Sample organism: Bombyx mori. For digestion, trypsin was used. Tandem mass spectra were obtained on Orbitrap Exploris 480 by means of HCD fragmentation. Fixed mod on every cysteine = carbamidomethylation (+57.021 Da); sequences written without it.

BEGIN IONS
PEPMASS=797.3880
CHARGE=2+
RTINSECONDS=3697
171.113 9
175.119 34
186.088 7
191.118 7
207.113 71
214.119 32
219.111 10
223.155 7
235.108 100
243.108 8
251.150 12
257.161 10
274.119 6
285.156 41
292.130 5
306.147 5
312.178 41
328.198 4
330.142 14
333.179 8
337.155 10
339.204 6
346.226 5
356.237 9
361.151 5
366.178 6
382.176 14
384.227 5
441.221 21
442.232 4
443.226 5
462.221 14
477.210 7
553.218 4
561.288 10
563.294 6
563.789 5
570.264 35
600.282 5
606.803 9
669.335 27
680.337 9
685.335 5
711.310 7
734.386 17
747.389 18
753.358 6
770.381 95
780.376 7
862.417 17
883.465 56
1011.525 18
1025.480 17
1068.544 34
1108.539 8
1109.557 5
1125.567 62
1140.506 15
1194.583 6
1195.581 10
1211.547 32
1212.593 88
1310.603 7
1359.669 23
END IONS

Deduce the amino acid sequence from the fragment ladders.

Precursor (2+) at m/z 797.3880: neutral mass 1592.761 Da.

y series, read from the C-terminus, starting from water plus a proton (19.018):
y1 175.119: +156.101 = R
y2 312.178: +137.059 = H
y3 441.221: +129.043 = E
y4 570.264: +129.043 = E
y5 669.335: +99.071 = V
y6 770.381: +101.046 = T
y7 883.465: +113.084 = L/I
y8 1011.525: +128.060 = Q
y9 1068.544: +57.019 = G
y10 1125.567: +57.023 = G
y11 1212.593: +87.026 = S
y12 1359.669: +147.076 = F
Last y ion to MH+: 234.10 = a gap consistent with A + Y, or F + S, or H + P

With a proton (1.007) as the starting point, the b ladder from the N-terminus reads:
b2 235.108: +234.101 = a gap consistent with A + Y, or F + S, or H + P
b3 382.176: +147.068 = F
b(n) 711.310: +329.134 = a stretch that the mass alone does not identify

Together the steps give [234.101]FSGGQLTVEEHR, with each open stretch written as its mass. L stands for leucine or isoleucine, which have the same mass.

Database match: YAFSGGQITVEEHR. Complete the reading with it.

The gap of 234.101 is YA, calculated 234.100.
Its calculated mass is 1592.758 Da, and the precursor gives 1592.761.

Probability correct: 99%
Labelled peaks: 175.119 = y1+ | 186.088 = GQ internal | 191.118 = AF-CO internal | 207.113 = a2+ | 219.111 = AF internal | 235.108 = b2+ | 243.108 = GGQ internal | 274.119 = FSG-H2O internal | 292.130 = FSG internal | 306.147 = AFS internal | 312.178 = y2+ | 330.142 = SGGQ internal | 382.176 = b3+ | 441.221 = y3+ | 442.232 = y7++ | 570.264 = y4+ | 606.803 = y11++ | 669.335 = y5+ | 680.337 = y12++ | 711.310 = b7+ | 753.358 = y6-NH3+ | 770.381 = y6+ | 883.465 = y7+ | 1011.525 = y8+ | 1068.544 = y9+ | 1108.539 = y10-NH3+ | 1125.567 = y10+ | 1194.583 = y11-H2O+ | 1195.581 = y11-NH3+ | 1212.593 = y11+ | 1359.669 = y12+